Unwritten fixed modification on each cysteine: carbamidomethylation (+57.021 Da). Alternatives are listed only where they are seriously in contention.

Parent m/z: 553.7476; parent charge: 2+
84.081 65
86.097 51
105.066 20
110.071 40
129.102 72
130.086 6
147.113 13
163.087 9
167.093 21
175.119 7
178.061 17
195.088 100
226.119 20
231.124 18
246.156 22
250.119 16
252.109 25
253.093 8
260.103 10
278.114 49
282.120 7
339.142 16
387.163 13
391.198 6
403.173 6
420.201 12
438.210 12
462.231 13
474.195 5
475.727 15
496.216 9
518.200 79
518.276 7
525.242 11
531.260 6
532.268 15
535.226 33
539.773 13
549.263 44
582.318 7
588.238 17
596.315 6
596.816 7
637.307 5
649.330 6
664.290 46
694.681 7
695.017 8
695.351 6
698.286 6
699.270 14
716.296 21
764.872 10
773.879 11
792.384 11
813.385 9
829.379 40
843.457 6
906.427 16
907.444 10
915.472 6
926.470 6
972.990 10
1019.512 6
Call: none found
Observed mass: 1105.481 Da

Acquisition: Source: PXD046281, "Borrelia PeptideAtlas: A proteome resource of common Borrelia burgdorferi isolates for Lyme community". The sample under study is from Borreliella burgdorferi. Sample conditions: run type: fraction series; strain: B31-5A4; extract: total proteome, high pH reversed-phase fractionation; fraction: fraction 10.